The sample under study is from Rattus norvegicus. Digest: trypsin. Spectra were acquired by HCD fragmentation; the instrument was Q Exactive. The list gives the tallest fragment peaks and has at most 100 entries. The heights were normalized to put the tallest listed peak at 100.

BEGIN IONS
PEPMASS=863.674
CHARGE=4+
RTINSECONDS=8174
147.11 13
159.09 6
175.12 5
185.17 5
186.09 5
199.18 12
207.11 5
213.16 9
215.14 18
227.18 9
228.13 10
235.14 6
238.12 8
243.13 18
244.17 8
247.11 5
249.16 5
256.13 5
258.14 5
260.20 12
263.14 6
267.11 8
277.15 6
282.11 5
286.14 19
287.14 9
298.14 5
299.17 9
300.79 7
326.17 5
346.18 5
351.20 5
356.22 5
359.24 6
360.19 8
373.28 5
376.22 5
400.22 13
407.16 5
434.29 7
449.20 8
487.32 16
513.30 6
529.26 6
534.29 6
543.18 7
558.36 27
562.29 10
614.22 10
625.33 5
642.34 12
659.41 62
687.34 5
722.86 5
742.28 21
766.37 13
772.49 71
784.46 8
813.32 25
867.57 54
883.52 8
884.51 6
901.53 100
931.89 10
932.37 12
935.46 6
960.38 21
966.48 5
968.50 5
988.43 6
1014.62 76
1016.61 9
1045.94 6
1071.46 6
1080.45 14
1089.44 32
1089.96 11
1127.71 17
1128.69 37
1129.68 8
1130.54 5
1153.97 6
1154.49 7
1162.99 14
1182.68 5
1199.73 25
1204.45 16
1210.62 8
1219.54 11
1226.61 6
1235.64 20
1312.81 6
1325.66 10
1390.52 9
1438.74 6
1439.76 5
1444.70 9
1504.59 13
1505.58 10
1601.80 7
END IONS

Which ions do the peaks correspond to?
147.11 [y1 +K], 260.20 [y2 +L], 373.28 [y3 +I], 487.32 [y4 +N], 244.17 [y4++], 558.36 [y5 +A], 659.41 [y6 +T], 772.49 [y7 +I], 901.53 [y8 +E], 1014.62 [y9 +I], 1127.71 [y10 +L], 267.11 [b2 +HE], 543.18 [b4 +EM[+15.9949]], 614.22 [b5 +A], 742.28 [b6 +Q], 813.32 [b7 +A], 407.16 [b7++], 960.38 [b8 +F], 1089.44 [b9 +E], 1204.45 [b10 +D], 1390.52 [b11 +W], 1504.59 [b12 +N], 931.89 [b15++ +KTE], 988.43 [b16++ +L], 1045.94 [b17++ +D], 1162.99 [b19++ +SF], 1219.54 [b20++ +L], 883.52 [y8-H2O], 884.51 [y8-NH3], 1080.45 [b18-H2O++], 1153.97 [b19-H2O++], 1154.49 [b19-NH3++], 186.09 [internal AN], 199.18 [internal LI-CO], 215.14 [internal IT], 227.18 [internal LI], 228.13 [internal NI], 243.13 [internal EL], 287.14 [internal TAN], 299.17 [internal ANI], 356.22 [internal LIE], 400.22 [internal ITAN], 159.09 [imm W]

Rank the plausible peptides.
#1 HEEM[+15.9949]AQAFEDWNKTELDSFLIEITANILK (confident, 99%)

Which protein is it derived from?
6-phosphogluconate dehydrogenase, decarboxylating (Pgd, P85968), residues 213 to 241 (not unique: other genes encoding it, 1).